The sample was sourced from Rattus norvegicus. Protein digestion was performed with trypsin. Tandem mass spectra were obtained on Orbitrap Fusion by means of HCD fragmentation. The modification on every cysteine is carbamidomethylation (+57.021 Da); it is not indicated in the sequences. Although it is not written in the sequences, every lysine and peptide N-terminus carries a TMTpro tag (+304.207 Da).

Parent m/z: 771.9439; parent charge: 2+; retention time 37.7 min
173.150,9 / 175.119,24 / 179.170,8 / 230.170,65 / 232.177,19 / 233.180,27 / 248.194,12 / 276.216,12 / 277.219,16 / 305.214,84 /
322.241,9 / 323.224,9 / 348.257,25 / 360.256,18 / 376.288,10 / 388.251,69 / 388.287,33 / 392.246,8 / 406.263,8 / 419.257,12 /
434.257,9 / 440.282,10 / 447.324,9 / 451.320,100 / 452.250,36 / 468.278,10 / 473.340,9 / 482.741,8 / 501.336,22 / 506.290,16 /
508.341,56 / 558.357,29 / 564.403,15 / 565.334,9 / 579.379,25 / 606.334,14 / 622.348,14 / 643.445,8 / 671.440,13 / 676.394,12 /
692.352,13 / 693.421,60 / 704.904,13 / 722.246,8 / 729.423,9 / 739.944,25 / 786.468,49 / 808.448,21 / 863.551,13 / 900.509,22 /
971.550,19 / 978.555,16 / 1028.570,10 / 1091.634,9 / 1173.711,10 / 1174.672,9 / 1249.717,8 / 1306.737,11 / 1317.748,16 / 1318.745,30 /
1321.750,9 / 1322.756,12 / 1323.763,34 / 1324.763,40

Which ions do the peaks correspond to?
y1 +K 451.32
y2 +Q 579.38
y4 +GG 693.42
y7 +GEV 978.56
y8 +L 1091.63
b1 +M(+15.99) 452.25
b2 +L 565.33
y4-NH3 676.39
b2-CH4SO 501.34
b3-CH4SO 558.36
b5-CH4SO 786.47
b7-CH4SO 900.51
b8-CH4SO 1028.57
precursor-CH4SO++ 739.94
whole tag 305.21

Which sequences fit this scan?
- M(+15.99)LGEVGGQK (confident, 99%)

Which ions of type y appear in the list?
y1, y2, y4, y7 and y8.